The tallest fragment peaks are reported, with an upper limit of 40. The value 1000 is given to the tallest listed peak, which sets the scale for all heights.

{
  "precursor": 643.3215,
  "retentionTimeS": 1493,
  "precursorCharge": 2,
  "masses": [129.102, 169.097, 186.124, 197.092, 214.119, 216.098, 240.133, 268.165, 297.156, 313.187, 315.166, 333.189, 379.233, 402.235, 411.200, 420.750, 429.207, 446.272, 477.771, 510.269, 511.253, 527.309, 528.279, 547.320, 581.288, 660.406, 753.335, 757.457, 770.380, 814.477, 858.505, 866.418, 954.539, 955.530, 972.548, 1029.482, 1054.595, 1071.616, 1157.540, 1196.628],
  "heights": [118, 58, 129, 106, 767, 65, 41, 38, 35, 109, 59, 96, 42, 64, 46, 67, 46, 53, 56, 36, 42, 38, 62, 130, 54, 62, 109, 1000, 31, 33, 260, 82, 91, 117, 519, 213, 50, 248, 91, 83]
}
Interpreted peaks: 581.288: y4, 753.335: y6, 866.418: y7, 1029.482: y8, 1157.540: y9, 240.133: b2-17
Matches:
1) KQYLGDQFRM | 90%
PTMs: none | Mass error: -0.0 ppm | Bond coverage: 5 of 9 | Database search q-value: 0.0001 | Measured neutral mass: 1284.628 Da | Residues whose order the peaks leave open: G5-D6, Q7-M10
Probably co-isolated: VNVNTPITITGR/2 at m/z 642.87, with 214.119: b2, 313.187: b3, 333.189: y3, 446.272: y4, 528.279: b5, 547.320: y5, 660.406: y6, 757.457: y7, 858.505: y8, 972.548: y9, 1071.616: y10

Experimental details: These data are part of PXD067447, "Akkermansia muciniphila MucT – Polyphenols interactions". Derived from Akkermansia muciniphila ATCC BAA-835. Conditions of this sample: strain: MucT (ATCC BAA-835); material: cells; medium: basal medium; treatment: vehicle control; time: 12 h. Digested with trypsin. Instrument and fragmentation method: Orbitrap Exploris 480, HCD.